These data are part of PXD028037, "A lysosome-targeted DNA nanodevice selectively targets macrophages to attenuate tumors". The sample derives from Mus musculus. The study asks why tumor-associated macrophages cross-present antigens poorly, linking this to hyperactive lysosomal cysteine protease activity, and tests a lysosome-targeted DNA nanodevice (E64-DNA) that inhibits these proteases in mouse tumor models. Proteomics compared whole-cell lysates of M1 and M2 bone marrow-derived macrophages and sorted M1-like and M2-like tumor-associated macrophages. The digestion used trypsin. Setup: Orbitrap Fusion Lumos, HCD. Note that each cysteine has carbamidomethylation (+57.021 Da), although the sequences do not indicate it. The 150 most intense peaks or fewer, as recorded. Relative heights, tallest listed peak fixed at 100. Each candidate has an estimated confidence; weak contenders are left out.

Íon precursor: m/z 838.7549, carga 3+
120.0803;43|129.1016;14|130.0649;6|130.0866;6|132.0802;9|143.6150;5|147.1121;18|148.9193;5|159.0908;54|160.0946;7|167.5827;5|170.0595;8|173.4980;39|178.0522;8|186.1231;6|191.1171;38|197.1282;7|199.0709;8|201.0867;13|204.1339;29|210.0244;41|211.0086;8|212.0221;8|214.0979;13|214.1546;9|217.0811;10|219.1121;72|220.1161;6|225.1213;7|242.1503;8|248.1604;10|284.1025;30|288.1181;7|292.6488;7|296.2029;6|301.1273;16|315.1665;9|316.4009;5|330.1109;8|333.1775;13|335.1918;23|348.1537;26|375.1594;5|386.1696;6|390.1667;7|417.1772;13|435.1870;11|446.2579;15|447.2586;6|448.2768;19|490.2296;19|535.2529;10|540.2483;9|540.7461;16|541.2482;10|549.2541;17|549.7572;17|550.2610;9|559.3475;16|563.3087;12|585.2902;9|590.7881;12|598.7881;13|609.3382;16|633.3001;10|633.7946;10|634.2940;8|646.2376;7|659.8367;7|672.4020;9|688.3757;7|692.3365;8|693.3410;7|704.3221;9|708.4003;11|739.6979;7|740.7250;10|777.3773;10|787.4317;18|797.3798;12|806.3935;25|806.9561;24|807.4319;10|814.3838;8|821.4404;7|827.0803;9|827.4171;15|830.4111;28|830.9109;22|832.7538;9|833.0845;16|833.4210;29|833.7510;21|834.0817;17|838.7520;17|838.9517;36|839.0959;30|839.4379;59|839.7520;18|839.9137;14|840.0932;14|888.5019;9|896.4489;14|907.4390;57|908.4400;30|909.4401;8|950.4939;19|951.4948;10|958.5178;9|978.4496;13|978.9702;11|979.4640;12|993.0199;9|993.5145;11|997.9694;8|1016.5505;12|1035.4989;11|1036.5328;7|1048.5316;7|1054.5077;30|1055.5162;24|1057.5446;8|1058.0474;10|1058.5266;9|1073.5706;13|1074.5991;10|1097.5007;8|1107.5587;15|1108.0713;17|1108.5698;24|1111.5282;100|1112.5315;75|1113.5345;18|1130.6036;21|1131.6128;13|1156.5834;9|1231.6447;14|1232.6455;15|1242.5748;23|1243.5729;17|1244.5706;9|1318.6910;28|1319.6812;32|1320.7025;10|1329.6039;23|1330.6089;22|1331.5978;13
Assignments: 147.1121: y1 +K | 204.1339: y2 +G | 333.1775: y3 +E | 446.2579: y4 +L | 559.3475: y5 +L | 688.3757: y6 +E | 888.5019: y8 +SL | 1016.5505: y10 +GA | 1073.5706: y11 +G | 1130.6036: y12 +G | 1231.6447: y13 +T | 1318.6910: y14 +S | 659.8367: y14^2 | 821.4404: y17^2 +SHV | 1107.5587: y22^2 | 301.1273: b2 +WN | 646.2376: b5 +TED | 1097.5007: b9 | 549.2541: b9^2 | 598.7881: b10^2 +V | 978.4496: b19^2 | 129.1016: y1-H2O | 130.0866: y1-NH3 | 186.1231: y2-H2O | 315.1665: y3-H2O | 1048.5316: y21-NH3^2 | 284.1025: b2-NH3 | 540.2483: b9-H2O^2 | 540.7461: b9-NH3^2 | 633.3001: b11-H2O^2 | 832.7538: precursor-H2O^3 | 838.7520: precursor^3 | 159.0908: Imm-W | 160.0946: Imm-W+i | 447.2586: y4+i | 541.2482: b9-NH3^2+i | 549.7572: b9^2+i | 550.2610: b9^2+2i | 833.0845: precursor-H2O^3+i | 833.4210: precursor-H2O^3+2i | 833.7510: precursor-H2O^3+3i | 1131.6128: y12+i | 1232.6455: y13+i
Hits: {"WNTEDKVSHVSTGGGASLELLEGK": "high, 99%"}
Modified residues: none
Monoisotopic mass: 2513.2398 Da
Error: +1.2 ppm
Share of listed intensity explained: 26%
Backbone bonds with an ion: 16 of 23
Neutral mass: 2513.243 Da
Residues whose order the peaks leave open: W1-N2, T3-D5, K6-V7, S8-H9, G15-A16, S17-L18